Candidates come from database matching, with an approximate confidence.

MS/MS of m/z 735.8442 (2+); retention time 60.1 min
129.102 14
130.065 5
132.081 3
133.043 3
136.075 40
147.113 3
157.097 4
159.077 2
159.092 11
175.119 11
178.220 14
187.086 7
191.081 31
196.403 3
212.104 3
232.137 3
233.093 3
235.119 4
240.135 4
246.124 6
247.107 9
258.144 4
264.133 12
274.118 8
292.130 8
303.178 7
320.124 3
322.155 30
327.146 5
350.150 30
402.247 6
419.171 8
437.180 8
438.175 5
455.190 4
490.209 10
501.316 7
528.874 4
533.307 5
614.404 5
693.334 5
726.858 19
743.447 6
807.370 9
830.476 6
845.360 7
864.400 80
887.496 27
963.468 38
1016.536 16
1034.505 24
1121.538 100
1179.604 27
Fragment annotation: 1121.54 -> y11, 864.40 -> y8, 136.08 -> imm Y, 963.47 -> y9, 322.16 -> a2, 350.15 -> b2, 1034.51 -> y10, 129.10 -> int VG-CO, 175.12 -> y1, 159.09 -> imm W, 490.21 -> b4-H2O, 807.37 -> y7, 274.12 -> int WS, 437.18 -> b3, 419.17 -> b3-H2O, 246.12 -> int WS-CO, 693.33 -> y6, 533.31 -> y5, 240.14 -> int SAV-H2O, 258.14 -> int SAV, 157.10 -> int VG, 133.04 -> imm C(cam), 159.08 -> int SA
Best match: YWSAVGNC(cam)SSALR (very high, 99%)
Monoisotopic mass: 1469.6721 Da; Bond coverage: 8 of 12; Observed mass: 1469.674 Da
Probable co-eluting peptide: QYYEGSEIVVAGR, charge 2, m/z 735.87; its peaks: 292.13 -> b2, 303.18 -> y3, 402.25 -> y4, 455.19 -> b3, 501.32 -> y5, 743.45 -> y7, 830.48 -> y8, 887.50 -> y9, 1016.54 -> y10, 1179.60 -> y11

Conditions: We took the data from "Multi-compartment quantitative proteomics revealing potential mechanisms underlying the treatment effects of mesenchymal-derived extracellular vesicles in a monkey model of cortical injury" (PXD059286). Species of origin: Macaca mulatta. Recorded for this sample: material: depleted plasma; health: cortical injury of primary motor cortex; time: 14 days after injury (before second infusion). Enzyme used for proteolysis: trypsin. The measurements used Orbitrap Fusion Lumos as the mass spectrometer and HCD for fragmentation.